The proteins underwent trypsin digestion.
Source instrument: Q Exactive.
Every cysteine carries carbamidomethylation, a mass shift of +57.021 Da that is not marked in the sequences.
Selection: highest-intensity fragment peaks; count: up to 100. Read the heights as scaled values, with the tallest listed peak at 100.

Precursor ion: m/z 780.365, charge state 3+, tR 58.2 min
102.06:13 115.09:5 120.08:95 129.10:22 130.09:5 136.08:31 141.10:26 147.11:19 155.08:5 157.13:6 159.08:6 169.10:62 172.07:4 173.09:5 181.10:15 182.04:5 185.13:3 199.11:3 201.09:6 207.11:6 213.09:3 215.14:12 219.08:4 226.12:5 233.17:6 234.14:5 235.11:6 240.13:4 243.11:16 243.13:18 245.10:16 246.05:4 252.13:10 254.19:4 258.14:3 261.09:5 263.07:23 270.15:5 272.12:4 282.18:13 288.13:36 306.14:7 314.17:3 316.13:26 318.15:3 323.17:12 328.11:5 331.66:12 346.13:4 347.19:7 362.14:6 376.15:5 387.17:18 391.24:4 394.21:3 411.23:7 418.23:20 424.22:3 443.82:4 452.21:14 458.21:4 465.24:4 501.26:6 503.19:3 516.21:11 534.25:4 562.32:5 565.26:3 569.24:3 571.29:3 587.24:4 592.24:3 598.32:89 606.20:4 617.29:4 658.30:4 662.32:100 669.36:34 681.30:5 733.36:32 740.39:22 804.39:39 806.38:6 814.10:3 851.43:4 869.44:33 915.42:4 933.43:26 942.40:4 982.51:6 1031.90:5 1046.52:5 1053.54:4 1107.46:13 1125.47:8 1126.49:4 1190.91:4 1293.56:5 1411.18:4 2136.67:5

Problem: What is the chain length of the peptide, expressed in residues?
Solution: It has 22 residues.

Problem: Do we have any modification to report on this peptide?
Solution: Affirmative: oxidation on M6 and oxidation on M18.

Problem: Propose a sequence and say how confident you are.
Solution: ASFIDM[Oxidation]VDETPAIEAAPM[Oxidation]AAEK
ID confidence: 99%

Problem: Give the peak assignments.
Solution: 102.06 is imm E, 120.08 is imm F, 129.10 is y1-H2O, 130.09 is y1-NH3, 147.11 is y1, 159.08 is b2, 240.13 is internal AAP, 252.13 is internal TPA-H2O, 258.14 is y2-H2O, 270.15 is internal TPA, 272.12 is internal EAA, 282.18 is internal PAI, 288.13 is b3-H2O, 306.14 is b3, 314.17 is internal AIE, 316.13 is internal APM[Oxidation], 328.11 is internal DET-H2O, 331.66 is y6^2+, 346.13 is internal DET, 347.19 is y3, 362.14 is internal DM[Oxidation]V, 376.15 is internal IDM[Oxidation], 387.17 is internal AAPM[Oxidation], 411.23 is internal PAIE, 418.23 is y4, 458.21 is y9-H2O^2+, 501.26 is y5-CH4SO, 516.21 is internal PM[Oxidation]AAE, 534.25 is b5, 565.26 is y5, 598.32 is y6-CH4SO, 617.29 is b6-CH4SO, 662.32 is y6, 669.36 is y7-CH4SO, 681.30 is b6, 733.36 is y7, 740.39 is y8-CH4SO, 804.39 is y8, 869.44 is y9-CH4SO, 915.42 is y9-H2O, 933.43 is y9, 982.51 is y10-CH4SO, 1046.52 is y10, 1107.46 is b10-H2O, 1125.47 is b10, 1293.56 is b12

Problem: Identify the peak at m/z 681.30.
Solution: Assignment for m/z 681.30: b6, i.e. the first 6 residues (ASFIDM), charge 1+.

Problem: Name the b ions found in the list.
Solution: b2, b3, b5, b6, b10 and b12.